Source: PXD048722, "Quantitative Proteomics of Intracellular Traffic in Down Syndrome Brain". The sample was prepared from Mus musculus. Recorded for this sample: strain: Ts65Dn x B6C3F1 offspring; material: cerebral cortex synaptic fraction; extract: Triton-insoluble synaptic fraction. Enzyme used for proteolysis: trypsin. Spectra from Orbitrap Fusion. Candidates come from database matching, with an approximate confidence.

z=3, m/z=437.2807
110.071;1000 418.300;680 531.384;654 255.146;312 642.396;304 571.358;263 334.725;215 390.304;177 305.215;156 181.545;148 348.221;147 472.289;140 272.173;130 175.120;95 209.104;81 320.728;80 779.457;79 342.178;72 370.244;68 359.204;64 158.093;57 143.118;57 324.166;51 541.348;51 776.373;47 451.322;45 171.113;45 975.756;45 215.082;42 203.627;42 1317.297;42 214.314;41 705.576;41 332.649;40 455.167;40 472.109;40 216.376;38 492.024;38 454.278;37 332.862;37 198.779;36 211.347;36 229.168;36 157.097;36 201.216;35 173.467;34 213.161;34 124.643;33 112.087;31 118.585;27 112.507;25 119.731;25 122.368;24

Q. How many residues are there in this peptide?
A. It contains 9 residues.

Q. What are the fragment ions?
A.
- 175.120: y1
- 272.173: y2
- 359.204: y3
- 472.289: y4
- 571.358: y5
- 642.396: y6
- 779.457: y7
- 418.300: b1
- 531.384: b2
- 334.725: b3++
- 370.244: b4++
- 158.093: y1-NH3
- 255.146: y2-NH3
- 342.178: y3-NH3
- 454.278: y4-H2O
- 390.304: a1
- 143.118: int(AV-CO)
- 171.113: int(AV)
- 209.104: int(HA)
- 213.161: int(VL)
- 110.071: imm H
- 112.087: imm R-NH3
- 305.215: whole tag

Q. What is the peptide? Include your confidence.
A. {"[TMTpro]-LLHAVLSPR": 0.99}

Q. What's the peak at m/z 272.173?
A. The ion at m/z 272.173 is y2, corresponding to the last 2 residues (PR), charge 1+.